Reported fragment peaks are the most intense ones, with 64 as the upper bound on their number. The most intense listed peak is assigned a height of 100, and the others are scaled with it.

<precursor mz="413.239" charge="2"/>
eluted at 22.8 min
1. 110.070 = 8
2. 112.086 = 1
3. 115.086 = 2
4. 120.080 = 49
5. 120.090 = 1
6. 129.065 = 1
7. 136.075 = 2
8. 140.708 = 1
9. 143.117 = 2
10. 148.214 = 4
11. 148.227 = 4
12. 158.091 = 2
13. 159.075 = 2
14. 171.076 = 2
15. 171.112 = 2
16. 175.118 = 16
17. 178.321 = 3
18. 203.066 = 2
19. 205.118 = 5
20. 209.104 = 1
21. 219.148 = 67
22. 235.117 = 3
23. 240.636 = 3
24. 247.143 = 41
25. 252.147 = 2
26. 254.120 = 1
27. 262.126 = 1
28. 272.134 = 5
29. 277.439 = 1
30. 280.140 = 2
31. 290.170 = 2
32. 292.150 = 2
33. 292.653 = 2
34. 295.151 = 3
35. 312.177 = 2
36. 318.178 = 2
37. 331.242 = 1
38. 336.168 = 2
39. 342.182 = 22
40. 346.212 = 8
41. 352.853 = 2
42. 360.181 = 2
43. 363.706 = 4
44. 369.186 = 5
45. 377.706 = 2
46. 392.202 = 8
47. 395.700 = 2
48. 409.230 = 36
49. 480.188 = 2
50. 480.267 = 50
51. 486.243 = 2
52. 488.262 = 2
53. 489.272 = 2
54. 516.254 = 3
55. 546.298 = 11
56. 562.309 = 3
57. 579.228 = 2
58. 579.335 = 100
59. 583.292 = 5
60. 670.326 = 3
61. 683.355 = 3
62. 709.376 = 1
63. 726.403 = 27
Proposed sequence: VFVAPHR [almost certain]
Modified residues: none; Elemental formula: C39H60N12O8; Monoisotopic mass: 824.4657 Da; Explained intensity: 79%; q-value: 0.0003; Measured neutral mass: 824.463 Da
Assignments:
* 110.07 = imm. H
* 112.09 = imm. R-NH3
* 120.08 = imm. F
* 143.12 = int VA-CO
* 158.09 = y1-NH3+
* 171.11 = int VA
* 175.12 = y1+
* 219.15 = a2+
* 235.12 = int PH
* 240.64 = y4++
* 247.14 = b2+
* 290.17 = y5++
* 295.15 = y2-NH3+
* 312.18 = y2+
* 318.18 = int FVA
* 346.21 = b3+
* 363.71 = y6++
* 392.20 = y3-NH3+
* 409.23 = y3+
* 480.27 = y4+
* 562.31 = y5-NH3+
* 579.34 = y5+
* 709.38 = y6-NH3+
* 726.40 = y6+
Likely also present: RDPFSDASTSPSHSR, 4+, precursor 412.44. Ions: b2+ 272.13, b3+ 369.19, y4+ 486.24, b4+ 516.25, y5+ 583.29, y6+ 670.33

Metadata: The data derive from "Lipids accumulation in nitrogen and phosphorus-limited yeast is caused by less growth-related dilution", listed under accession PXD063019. Species in the dataset: Yarrowia lipolytica and Rhodotorula toruloides. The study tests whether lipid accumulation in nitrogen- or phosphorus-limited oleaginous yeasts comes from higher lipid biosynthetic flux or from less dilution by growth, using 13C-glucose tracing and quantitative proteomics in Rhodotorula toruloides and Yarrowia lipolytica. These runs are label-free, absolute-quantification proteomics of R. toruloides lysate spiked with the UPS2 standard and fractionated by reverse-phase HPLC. The enzyme used for digestion was trypsin. Fragmentation method: HCD.